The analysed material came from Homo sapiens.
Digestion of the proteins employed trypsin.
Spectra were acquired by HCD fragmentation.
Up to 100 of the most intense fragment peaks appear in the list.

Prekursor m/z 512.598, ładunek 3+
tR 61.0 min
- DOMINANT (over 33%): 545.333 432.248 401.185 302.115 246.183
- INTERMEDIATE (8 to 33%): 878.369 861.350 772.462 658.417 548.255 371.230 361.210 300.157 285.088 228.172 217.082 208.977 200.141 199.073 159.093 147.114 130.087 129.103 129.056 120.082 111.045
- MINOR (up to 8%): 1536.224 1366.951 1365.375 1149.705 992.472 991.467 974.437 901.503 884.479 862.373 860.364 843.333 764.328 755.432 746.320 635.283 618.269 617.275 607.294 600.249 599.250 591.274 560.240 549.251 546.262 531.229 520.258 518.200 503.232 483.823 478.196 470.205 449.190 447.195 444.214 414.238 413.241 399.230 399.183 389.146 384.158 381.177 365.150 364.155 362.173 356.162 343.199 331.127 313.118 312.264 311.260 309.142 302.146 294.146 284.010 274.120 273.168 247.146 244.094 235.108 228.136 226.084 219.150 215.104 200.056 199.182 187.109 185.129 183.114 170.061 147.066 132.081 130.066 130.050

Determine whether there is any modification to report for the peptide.
No, none to report.

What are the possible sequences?
WDVFSENLLADVK (99%)

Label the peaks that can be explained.
147.11 y1
246.18 y2
361.21 y3
432.25 y4
545.33 y5
273.17 y5 2+
658.42 y6
772.46 y7
901.50 y8
302.12 b2
401.19 b3
548.26 b4
635.28 b5
764.33 b6
878.37 b7
991.47 b8
129.10 y1-H2O
130.09 y1-NH3
228.17 y2-H2O
343.20 y3-H2O
414.24 y4-H2O
755.43 y7-NH3
884.48 y8-NH3
617.28 b5-H2O
746.32 b6-H2O
860.36 b7-H2O
861.35 b7-NH3
974.44 b8-NH3
274.12 a2
520.26 a4
607.29 a5
185.13 int. LA
187.11 int. DV-CO
199.07 int. SE-H2O
200.14 int. NL-CO
215.10 int. DV
217.08 int. SE
219.15 int. VF-CO
226.08 int. EN-H2O
228.14 int. NL
235.11 int. FS
244.09 int. EN
247.15 int. VF
300.16 int. LAD
313.12 int. SEN-H2O
331.13 int. SEN
362.17 int. DVF
364.16 int. FSE
413.24 int. LLAD
444.21 int. SENL
478.20 int. FSEN
120.08 imm(F)
159.09 imm(W)
992.47 b8 M+1

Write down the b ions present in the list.
b2, b3, b4, b5, b6, b7 and b8.

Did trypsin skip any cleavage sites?
There are none.

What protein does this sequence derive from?
Syntaxin-11 (STX11, O75558), residues 186 to 198.